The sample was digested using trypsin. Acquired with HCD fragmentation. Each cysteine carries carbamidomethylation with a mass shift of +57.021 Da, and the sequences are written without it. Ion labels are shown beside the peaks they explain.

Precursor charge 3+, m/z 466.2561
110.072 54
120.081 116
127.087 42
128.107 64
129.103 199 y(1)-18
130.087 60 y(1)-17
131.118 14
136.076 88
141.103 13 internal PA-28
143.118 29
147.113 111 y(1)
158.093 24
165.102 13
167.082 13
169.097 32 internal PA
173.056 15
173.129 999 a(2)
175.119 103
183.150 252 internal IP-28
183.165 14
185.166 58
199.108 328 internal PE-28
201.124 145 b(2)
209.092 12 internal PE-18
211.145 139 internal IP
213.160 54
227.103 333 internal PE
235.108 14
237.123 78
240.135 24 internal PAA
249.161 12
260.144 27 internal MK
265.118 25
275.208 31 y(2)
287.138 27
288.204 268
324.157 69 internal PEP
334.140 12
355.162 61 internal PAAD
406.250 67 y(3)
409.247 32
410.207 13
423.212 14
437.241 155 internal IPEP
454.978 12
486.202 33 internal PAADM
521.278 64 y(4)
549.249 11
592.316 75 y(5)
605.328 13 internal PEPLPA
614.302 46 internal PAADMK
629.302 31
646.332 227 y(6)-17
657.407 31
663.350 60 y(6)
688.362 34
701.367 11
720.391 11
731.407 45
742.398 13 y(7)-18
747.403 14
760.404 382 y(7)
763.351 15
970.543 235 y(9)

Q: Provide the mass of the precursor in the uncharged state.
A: The m/z less the proton mass (1.00728), all multiplied by 3, is 1395.746 Da.

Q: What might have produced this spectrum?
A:
1) SIPEPLPAADMKK (near certain, 99%)